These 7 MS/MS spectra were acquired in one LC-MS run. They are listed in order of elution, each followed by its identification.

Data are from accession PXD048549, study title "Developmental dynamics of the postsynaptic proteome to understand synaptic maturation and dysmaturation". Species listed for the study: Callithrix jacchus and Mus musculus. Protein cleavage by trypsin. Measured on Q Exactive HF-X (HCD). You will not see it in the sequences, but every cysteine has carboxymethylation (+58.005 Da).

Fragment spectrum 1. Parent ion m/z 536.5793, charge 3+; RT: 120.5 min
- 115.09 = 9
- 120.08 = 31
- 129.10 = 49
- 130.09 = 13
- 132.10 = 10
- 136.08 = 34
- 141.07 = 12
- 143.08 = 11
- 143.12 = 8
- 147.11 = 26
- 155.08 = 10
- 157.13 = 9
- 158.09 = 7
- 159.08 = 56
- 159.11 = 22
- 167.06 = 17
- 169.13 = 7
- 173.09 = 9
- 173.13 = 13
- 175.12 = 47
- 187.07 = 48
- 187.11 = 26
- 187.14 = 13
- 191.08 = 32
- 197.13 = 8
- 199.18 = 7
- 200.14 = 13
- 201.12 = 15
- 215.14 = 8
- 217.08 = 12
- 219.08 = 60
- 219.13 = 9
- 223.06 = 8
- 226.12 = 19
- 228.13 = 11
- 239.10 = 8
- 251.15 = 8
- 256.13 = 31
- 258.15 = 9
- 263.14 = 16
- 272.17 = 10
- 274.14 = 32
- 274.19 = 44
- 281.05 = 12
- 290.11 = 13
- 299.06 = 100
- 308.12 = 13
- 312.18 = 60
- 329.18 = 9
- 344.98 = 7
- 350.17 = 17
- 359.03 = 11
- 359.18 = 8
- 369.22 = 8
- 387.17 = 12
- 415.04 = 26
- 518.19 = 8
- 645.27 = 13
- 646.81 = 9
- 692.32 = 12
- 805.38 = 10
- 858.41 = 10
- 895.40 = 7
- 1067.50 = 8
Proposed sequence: DAEPQTALHSMDHR (confidence 0.90)
Chemical formula: C65H102N22O24S | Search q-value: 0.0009 | Neutral mass: 1606.716 Da | Order not shown by the fragments: D1-A2, P4-Q5, T6-H9, S10-D12
Interpreted peaks:
mz,ion
175.12,y1+
312.18,y2+
645.27,y5+
1067.50,y9+
646.81,y11++
187.07,b2+
158.09,y1-NH3+
159.08,a2+

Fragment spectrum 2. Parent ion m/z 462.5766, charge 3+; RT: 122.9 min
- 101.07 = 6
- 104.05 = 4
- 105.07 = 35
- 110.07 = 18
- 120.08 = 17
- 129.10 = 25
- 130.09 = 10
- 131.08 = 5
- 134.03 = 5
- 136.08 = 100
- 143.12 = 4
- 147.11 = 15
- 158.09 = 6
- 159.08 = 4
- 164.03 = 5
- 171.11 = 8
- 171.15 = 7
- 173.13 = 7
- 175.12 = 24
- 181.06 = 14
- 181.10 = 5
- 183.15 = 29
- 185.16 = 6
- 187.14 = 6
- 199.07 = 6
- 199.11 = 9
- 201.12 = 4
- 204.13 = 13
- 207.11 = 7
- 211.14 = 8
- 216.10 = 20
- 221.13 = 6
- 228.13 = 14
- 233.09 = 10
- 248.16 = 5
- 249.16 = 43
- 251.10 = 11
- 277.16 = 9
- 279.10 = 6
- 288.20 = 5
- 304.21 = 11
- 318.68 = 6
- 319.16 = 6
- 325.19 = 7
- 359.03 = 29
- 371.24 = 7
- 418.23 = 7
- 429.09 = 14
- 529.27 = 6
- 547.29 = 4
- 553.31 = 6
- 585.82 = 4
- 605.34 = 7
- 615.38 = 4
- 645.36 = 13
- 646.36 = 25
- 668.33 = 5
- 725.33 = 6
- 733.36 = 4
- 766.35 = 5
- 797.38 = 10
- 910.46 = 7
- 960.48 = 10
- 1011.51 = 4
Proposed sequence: SQPINLNHYATK (confidence 0.90)
Chemical formula: C61H96N18O19 | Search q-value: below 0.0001 | Neutral mass: 1384.708 Da | Order not shown by the fragments: S1-Q2, P3-I4, N5-L6, N7-A10
Interpreted peaks:
mz,ion
147.11,y1+
248.16,y2+
733.36,y6+
960.48,y8+
585.82,y10++
216.10,b2+
129.10,y1-H2O+
130.09,y1-NH3+
199.07,b2-NH3+
325.19,int(PIN)
101.07,imm Q
110.07,imm H
136.08,imm Y
Probably co-isolated: YDPTIEDSYRK (3+, m/z 462.89): b2+ 279.10, y4+ 553.31, y5+ 668.33, y6+ 797.38, y7+ 910.46, y8+ 1011.51

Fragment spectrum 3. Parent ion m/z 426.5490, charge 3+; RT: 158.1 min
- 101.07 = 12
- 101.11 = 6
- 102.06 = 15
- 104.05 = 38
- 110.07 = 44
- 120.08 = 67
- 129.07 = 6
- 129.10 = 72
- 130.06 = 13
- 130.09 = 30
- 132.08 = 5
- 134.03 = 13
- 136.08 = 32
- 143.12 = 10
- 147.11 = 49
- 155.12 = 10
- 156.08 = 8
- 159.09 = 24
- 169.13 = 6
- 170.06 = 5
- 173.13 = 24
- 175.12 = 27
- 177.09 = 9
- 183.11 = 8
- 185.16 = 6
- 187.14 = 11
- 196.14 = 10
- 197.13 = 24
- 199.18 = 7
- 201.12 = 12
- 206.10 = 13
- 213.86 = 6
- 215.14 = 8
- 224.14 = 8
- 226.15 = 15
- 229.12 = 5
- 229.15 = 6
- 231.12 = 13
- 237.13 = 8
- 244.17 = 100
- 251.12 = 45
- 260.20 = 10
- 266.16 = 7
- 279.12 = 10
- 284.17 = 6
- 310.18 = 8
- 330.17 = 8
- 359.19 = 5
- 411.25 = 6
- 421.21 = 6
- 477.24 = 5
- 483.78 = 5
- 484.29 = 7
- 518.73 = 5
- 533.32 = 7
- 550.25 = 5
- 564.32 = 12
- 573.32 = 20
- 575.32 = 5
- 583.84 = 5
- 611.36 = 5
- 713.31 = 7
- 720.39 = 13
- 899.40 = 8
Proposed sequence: LKHWYECLK (confidence 0.99)
Chemical formula: C60H88N14O15S | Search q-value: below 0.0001 | Neutral mass: 1276.625 Da | Order not shown by the fragments: L1-K2
Interpreted peaks:
mz,ion
147.11,y1+
260.20,y2+
421.21,y3+
550.25,y4+
713.31,y5+
899.40,y6+
518.73,y7++
129.10,y1-H2O+
130.09,y1-NH3+
101.11,imm K
102.06,imm E
110.07,imm H
136.08,imm Y
159.09,imm W

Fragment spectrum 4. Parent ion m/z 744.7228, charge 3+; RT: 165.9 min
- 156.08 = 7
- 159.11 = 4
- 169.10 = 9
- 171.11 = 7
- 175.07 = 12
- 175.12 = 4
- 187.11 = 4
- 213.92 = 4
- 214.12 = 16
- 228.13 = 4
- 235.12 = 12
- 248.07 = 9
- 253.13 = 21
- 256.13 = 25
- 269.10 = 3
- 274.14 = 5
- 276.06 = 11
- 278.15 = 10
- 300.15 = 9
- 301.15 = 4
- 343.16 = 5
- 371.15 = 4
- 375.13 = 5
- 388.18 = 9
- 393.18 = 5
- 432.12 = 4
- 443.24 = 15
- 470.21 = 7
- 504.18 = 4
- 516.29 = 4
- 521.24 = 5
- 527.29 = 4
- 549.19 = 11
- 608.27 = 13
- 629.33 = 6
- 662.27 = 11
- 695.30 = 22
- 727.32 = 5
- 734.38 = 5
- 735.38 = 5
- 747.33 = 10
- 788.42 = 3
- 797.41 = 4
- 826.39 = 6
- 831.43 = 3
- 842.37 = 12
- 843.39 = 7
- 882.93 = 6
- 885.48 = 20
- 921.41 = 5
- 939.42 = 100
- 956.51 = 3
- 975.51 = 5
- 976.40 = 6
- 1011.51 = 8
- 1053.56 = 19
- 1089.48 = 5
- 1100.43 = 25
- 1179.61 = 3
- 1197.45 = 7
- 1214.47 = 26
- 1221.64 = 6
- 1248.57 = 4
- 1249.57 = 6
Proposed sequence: TKQDVSPSPAPAPAPGSVEQLR (confidence 0.90)
Chemical formula: C96H158N28O33 | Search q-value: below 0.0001 | Neutral mass: 2231.147 Da | Order not shown by the fragments: T1-A10, P11-A12, G16-L21
Interpreted peaks:
mz,ion
175.12,y1+
788.42,y7+
885.48,y8+
443.24,y8++
956.51,y9+
1053.56,y10+
527.29,y10++
1221.64,y12+
1011.51,b10+
826.39,b8-NH3+
Probably co-isolated: SSVNCPFSSQDMK (2+, m/z 744.31): b2+ 175.07, b3+ 274.14, y2+ 278.15, b4+ 388.18, y3+ 393.18, b5+ 549.19, y5+ 608.27, y6+ 695.30, y7+ 842.37, y8+ 939.42, y9+ 1100.43, y10+ 1214.47

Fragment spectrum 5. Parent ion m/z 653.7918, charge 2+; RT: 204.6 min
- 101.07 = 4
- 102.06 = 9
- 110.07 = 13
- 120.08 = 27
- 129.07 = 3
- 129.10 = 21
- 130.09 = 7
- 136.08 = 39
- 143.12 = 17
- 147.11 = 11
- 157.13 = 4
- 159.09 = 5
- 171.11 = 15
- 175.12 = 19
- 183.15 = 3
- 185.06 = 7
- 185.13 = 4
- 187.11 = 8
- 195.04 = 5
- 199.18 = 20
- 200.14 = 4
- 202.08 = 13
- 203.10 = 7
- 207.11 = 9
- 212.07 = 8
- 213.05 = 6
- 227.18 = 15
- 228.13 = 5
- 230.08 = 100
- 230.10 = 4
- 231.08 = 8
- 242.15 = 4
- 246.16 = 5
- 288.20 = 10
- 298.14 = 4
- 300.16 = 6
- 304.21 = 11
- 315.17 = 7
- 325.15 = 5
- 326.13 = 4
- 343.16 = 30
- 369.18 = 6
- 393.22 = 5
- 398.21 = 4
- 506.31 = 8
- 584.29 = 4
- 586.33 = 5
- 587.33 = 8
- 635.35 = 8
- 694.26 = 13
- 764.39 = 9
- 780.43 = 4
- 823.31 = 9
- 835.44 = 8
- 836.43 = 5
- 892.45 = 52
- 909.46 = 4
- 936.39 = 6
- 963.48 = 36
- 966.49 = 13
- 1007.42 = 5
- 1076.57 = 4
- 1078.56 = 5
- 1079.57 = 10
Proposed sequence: GLEALEGCWDR (confidence 0.90)
Chemical formula: C55H83N15O20S | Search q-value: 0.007 | Neutral mass: 1305.569 Da | Order not shown by the fragments: G1-L2, G7-D10
Interpreted peaks:
mz,ion
175.12,y1+
694.26,y5+
823.31,y6+
936.39,y7+
1007.42,y8+
171.11,b2+
300.16,b3+
143.12,a2+
102.06,imm E
159.09,imm W

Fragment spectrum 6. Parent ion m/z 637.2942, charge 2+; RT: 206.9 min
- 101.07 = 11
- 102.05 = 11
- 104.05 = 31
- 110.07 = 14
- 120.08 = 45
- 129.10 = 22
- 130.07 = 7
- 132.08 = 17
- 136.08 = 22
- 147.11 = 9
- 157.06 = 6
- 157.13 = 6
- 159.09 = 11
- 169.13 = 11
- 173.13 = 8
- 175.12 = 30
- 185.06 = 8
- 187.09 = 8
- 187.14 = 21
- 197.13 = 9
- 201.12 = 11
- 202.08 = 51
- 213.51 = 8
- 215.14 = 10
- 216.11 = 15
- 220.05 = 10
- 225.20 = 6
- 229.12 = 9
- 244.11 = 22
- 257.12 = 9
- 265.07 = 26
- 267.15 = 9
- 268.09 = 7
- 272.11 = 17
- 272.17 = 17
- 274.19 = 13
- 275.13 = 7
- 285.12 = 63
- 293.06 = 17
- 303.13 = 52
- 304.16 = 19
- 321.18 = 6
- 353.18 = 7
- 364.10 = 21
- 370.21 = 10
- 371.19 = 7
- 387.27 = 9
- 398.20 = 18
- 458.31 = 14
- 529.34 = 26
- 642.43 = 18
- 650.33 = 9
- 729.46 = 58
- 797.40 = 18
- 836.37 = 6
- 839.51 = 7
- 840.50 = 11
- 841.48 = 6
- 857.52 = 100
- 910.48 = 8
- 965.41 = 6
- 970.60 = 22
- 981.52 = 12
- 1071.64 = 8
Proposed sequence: MCALFTDLSSK (confidence 0.99)
Chemical formula: C54H88N12O19S2 | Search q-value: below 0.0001 | Neutral mass: 1272.574 Da | Order not shown by the fragments: M1-C2, T6-L8
Interpreted peaks:
mz,ion
147.11,y1+
321.18,y3+
650.33,y6+
797.40,y7+
910.48,y8+
981.52,y9+
293.06,b2+
364.10,b3+
129.10,y1-H2O+
265.07,a2+
104.05,imm M
120.08,imm F

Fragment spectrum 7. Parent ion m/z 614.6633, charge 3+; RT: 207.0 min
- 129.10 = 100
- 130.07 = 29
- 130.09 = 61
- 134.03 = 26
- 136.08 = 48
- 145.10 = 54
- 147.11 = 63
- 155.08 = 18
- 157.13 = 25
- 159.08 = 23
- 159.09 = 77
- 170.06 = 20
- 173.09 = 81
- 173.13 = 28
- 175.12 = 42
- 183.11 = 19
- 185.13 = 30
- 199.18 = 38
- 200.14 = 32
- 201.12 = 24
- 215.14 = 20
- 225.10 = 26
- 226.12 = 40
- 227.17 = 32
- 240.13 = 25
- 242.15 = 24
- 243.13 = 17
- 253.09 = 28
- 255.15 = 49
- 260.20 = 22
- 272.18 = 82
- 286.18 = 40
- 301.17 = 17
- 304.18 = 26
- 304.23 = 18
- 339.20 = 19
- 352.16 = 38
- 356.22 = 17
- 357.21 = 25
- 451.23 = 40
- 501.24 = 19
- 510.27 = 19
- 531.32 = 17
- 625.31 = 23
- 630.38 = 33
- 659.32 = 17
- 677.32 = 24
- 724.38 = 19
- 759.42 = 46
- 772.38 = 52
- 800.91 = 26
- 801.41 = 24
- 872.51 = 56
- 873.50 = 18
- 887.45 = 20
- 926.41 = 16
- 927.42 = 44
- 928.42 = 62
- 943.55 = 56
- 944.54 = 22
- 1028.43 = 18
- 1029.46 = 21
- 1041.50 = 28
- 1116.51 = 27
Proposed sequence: ATSHICEVEKEIALLK (confidence 0.90)
Chemical formula: C80H136N20O27S | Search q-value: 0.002 | Neutral mass: 1840.968 Da | Order not shown by the fragments: A1-T2, S3-I5, C6-E9, K10-L14
Interpreted peaks:
mz,ion
147.11,y1+
260.20,y2+
173.09,b2+
510.27,b5+
1028.43,b9+
129.10,y1-H2O+
130.09,y1-NH3+
155.08,b2-H2O+
145.10,a2+